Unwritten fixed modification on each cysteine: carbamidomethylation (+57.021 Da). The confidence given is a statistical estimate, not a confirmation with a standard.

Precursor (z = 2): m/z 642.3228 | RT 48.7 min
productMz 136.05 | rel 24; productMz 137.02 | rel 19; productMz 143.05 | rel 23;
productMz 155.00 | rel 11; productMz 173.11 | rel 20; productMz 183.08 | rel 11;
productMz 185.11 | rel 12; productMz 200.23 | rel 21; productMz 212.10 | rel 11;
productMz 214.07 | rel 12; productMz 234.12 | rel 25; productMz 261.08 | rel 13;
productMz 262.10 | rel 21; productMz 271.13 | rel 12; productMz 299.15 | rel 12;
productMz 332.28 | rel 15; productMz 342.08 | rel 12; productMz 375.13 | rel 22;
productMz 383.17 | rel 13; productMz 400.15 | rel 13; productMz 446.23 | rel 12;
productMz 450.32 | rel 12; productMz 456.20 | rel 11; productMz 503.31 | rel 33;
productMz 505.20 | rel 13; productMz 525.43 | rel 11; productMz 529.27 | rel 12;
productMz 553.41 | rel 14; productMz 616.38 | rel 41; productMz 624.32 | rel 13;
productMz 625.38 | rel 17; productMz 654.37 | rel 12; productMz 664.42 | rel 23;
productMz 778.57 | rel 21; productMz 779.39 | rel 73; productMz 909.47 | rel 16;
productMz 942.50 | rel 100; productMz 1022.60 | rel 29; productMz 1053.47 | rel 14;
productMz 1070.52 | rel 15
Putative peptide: AAAQYYLGNFR(+10.01)
Probability: 0.99
Not ruled out: none in contention
PTMs: a heavy SILAC label on R11; Theoretical neutral mass: 1282.6334 Da; Share of listed intensity explained: 49%; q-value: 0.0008; From protein: Tetratricopeptide repeat protein 4 (TTC4, O95801); Position in protein: 124-134; Observed mass: 1282.631 Da; Order not fixed by the main ion series: none
Labelled peaks: 185.11 -> y1+ | 332.28 -> y2+ | 446.23 -> y3+ | 503.31 -> y4+ | 616.38 -> y5+ | 779.39 -> y6+ | 942.50 -> y7+ | 1070.52 -> y8+ | 143.05 -> b2+ | 214.07 -> b3+ | 342.08 -> b4+ | 505.20 -> b5+ | 1053.47 -> y8-NH3+ | 136.05 -> imm Y

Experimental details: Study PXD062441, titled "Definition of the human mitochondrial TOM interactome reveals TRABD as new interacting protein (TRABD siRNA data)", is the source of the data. The sample is from Homo sapiens. Recorded for this sample: strain: HEK293 Flp-In T-REx; material: whole cell lysate; medium: SILAC DMEM high glucose with 10% dialyzed FBS; time: 72 h after siRNA transfection; silac mix: TRABD siRNA versus non-targeting siRNA. Cleavage enzyme: trypsin. Run on Orbitrap Ascend, fragmented with HCD. Fragment masses are of low resolution, good to about 0.5 m/z.